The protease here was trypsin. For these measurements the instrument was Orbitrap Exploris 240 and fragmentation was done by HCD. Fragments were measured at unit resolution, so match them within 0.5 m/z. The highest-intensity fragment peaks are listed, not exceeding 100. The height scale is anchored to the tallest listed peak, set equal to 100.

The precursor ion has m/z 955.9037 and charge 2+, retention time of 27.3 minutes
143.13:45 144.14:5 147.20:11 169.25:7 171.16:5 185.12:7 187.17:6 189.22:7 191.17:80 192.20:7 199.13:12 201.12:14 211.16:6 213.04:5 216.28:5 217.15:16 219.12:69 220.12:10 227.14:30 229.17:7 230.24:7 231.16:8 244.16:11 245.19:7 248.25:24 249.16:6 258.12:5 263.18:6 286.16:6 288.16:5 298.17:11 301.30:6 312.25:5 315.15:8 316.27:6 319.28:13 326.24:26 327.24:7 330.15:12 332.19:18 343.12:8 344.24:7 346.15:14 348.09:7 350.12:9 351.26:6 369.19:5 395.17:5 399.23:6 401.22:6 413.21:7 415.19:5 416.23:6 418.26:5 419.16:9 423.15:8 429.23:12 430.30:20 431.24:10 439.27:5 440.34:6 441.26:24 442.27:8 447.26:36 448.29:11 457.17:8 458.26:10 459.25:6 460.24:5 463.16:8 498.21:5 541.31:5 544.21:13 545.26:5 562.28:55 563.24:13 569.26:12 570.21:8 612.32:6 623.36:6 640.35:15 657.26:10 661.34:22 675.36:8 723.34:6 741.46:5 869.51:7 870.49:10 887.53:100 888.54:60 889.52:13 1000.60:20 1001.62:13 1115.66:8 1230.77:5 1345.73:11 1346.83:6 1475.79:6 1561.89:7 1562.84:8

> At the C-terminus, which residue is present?
Lysine (K).

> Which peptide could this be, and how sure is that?
#1 SMMSEDDDLPEVDQATK (almost certain, 99%)

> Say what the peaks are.
ion	m/z
y1	147.20
a2	191.17
b2-H2O	201.12
b2	219.12
y2-NH3	231.16
y2	248.25
y3-H2O	301.30
y3	319.28
b3-H2O	332.19
b3	350.12
b4-H2O	419.16
y4-H2O	429.23
y4-NH3	430.30
y4	447.26
y4 M+1	448.29
y5	562.28
y5 M+1	563.24
y6	661.34
y8-H2O	869.51
y8-NH3	870.49
y8	887.53
y8 M+1	888.54
y9	1000.60
y9 M+1	1001.62
y10	1115.66
y11	1230.77
y12	1345.73
y12 M+1	1346.83

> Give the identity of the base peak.
Peak at m/z 887.53, assigned y8: the last 8 residues (PEVDQATK), charge 1+.

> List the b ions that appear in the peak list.
b2 and b3.

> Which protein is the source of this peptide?
Translocating chain-associated membrane protein 1-like 1 (410172, A0A7M7IJP6), residues 349 to 365.

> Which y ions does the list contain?
y1, y2, y3, y4, y5, y6, y8, y9, y10, y11 and y12.